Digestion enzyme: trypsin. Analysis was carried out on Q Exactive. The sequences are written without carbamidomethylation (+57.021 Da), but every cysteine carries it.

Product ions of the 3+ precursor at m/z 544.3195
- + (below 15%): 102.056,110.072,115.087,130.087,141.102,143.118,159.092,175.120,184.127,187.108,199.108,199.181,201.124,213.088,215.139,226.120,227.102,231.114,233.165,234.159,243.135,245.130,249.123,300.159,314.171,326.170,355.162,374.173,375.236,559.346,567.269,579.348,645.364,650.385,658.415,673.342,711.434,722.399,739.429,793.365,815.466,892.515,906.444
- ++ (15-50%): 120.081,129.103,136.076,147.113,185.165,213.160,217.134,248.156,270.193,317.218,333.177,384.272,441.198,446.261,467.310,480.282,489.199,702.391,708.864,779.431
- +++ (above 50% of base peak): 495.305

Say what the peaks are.
y1 at 147.113, y3 at 317.218, y4 at 480.282, y5 at 579.348, y6 at 650.385, y7 at 779.431, y8 at 892.515, b2 at 270.193, b3++ at 184.127, b4 at 495.305, b4++ at 248.156, b6 at 739.429, y1-H2O at 129.103, y1-NH3 at 130.087, b3-H2O++ at 175.120, b6-NH3 at 722.399, a4 at 467.310, a6 at 711.434, internal LE-CO at 215.139, internal PF-CO at 217.134, internal PQ at 226.120, internal LE at 243.135, internal PF at 245.130, internal LEA at 314.171, Imm-E at 102.056, Imm-F at 120.081, Imm-Y at 136.076

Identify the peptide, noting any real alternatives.
1. RIPQPFLEAVYGIK, probability 90%

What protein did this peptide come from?
Nucleolar GTP-binding protein 2 (NCU04166, Q1K6P4), residues 428 to 441.

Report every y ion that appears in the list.
y1, y3, y4, y5, y6, y7 and y8.

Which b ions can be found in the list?
b2, b3, b4 and b6.